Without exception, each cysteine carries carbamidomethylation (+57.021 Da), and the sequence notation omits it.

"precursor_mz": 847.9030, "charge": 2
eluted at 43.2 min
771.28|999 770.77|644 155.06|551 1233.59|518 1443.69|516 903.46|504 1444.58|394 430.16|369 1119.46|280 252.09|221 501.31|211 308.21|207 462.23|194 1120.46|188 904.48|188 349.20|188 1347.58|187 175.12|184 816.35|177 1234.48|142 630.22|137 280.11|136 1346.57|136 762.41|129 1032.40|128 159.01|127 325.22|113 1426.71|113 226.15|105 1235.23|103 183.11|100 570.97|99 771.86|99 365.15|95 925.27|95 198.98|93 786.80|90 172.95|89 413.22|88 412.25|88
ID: PGPPLNSESGEEAPTGR, secure
Chemical formula: C70H111N21O28
Calculated mass: 1693.7907 Da
Protein's organism: Homo sapiens
Cleavage: one end was not made by the enzyme
Stretches of unproven order: P1-G2, G10-E11, P14-G16
Ions assigned:
mz,ion
771.28,y15++
155.06,b2
1233.59,y12
1443.69,y14
903.46,y9
1444.58,y14 M+1
430.16,y4
1119.46,y11
252.09,b3
501.31,y5
462.23,b5
1120.46,y11 M+1
904.48,y9 M+1
349.20,b4
175.12,y1
816.35,y8
1234.48,y12 M+1
630.22,y6
1346.57,y13
1032.40,y10
1426.71,y14-NH3
413.22,y4-NH3
412.25,y4-H2O

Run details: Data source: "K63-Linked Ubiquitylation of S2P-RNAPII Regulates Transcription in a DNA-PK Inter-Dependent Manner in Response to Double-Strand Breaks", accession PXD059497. Sample: Homo sapiens. Sample details: strain: U2OS; material: cell lysate immunoprecipitate; treatment: untreated control; antibody: control IgG; extract: immunoprecipitation, on-bead digestion. enzyme=trypsin. Run on Orbitrap Fusion Lumos, fragmented with HCD. Fragment tolerance: 0.5 m/z.